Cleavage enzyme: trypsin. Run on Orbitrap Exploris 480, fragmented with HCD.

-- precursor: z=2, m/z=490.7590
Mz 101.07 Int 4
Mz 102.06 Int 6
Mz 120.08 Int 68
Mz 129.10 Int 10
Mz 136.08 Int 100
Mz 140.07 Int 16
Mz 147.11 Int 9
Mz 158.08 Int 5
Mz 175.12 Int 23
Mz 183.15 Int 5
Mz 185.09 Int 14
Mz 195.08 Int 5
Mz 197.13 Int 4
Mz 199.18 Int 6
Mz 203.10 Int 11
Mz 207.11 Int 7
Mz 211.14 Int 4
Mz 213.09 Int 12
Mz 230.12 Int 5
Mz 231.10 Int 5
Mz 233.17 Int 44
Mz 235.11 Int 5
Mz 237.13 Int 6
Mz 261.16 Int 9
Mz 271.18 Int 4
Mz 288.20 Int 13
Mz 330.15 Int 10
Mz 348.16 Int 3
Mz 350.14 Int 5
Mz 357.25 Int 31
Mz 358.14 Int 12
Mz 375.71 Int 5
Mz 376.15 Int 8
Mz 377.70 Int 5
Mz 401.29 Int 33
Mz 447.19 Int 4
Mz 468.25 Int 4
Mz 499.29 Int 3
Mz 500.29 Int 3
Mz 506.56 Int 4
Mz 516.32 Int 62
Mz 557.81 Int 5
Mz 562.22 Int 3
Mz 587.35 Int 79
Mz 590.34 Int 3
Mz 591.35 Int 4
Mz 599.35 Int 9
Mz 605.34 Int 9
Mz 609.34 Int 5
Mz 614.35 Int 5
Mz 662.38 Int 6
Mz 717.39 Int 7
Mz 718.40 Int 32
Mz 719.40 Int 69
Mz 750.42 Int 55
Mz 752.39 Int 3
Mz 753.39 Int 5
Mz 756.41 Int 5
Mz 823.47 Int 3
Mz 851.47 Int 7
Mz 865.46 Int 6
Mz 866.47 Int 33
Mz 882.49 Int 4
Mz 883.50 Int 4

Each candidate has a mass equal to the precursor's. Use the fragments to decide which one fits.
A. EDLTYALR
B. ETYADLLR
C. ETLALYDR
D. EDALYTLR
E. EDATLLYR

B, peptide ETYADLLR. Ion matches (b and y): 3 for A, 9 for B, 5 for C, 3 for D and 2 for E.

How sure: 99%
Ions assigned: 102.06 [a1], 136.08 [imm. Y], 175.12 [y1], 203.10 [a2], 207.11 [internal-YA-CO], 213.09 [b2-H2O], 231.10 [b2], 235.11 [internal-YA], 271.18 [y2-NH3], 288.20 [y2], 350.14 [internal-YAD], 375.71 [y6++], 376.15 [b3-H2O], 401.29 [y3], 447.19 [b4-H2O], 499.29 [y4-NH3], 516.32 [y4], 562.22 [b5-H2O], 587.35 [y5], 750.42 [y6], 851.47 [y7]